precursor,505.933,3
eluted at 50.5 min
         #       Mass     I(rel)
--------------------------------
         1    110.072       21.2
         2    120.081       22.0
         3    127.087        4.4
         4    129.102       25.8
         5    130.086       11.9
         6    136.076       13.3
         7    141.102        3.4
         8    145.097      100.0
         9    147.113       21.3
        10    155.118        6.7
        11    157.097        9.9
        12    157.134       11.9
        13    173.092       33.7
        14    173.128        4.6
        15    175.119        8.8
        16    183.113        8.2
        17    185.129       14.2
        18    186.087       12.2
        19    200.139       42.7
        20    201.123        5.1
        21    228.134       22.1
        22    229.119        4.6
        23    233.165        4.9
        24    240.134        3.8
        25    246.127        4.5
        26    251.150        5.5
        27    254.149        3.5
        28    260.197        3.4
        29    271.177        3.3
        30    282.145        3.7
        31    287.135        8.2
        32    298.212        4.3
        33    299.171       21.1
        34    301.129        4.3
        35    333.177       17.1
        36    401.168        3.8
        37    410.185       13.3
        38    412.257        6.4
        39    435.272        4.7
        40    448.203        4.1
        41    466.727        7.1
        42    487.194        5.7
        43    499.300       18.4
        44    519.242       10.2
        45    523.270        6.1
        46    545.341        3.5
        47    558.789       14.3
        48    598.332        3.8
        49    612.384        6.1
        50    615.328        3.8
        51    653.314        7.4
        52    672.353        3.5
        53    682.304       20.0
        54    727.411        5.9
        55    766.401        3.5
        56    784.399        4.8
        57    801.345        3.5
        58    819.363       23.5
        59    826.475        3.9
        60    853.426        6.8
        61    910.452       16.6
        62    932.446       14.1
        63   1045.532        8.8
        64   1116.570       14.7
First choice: TANIALLHYADGEK
Certainty: near certain
PTMs: none
Chemical formula: C67H106N18O22
Share of listed intensity explained: 75%
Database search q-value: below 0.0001
Protein: Large ribosomal subunit protein uL2 (rplB, Q1D772)
Protein positions: 89-102
Organism: Myxococcus xanthus
Precursor neutral mass: 1514.777 Da
Residues the ladder does not order: T1-A2, G12-E13
What each peak is: 147.113 = y1, 333.177 = y3, 448.203 = y4, 519.242 = y5, 682.304 = y6, 819.363 = y7, 410.185 = y7++, 932.446 = y8, 466.727 = y8++, 1045.532 = y9, 523.270 = y9++, 1116.570 = y10, 558.789 = y10++, 615.328 = y11++, 672.353 = y12++, 173.092 = b2, 287.135 = b3, 129.102 = y1-H2O, 130.086 = y1-NH3, 801.345 = y7-H2O, 145.097 = a2, 157.134 = int(IA-CO), 185.129 = int(IA), 186.087 = int(AN), 200.139 = int(NI-CO), 228.134 = int(NI), 251.150 = int(LH), 298.212 = int(IAL), 299.171 = int(ANI), 301.129 = int(HY), 412.257 = int(NIAL), 435.272 = int(ALLH), 487.194 = int(HYAD), 110.072 = H immonium, 136.076 = Y immonium

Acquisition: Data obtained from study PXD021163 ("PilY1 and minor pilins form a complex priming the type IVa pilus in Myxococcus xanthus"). In terms of species, the sample is from Myxococcus xanthus DK 1622. The sample: strain: DK1622 derivative. Digestion was done with trypsin. The data come from Q Exactive.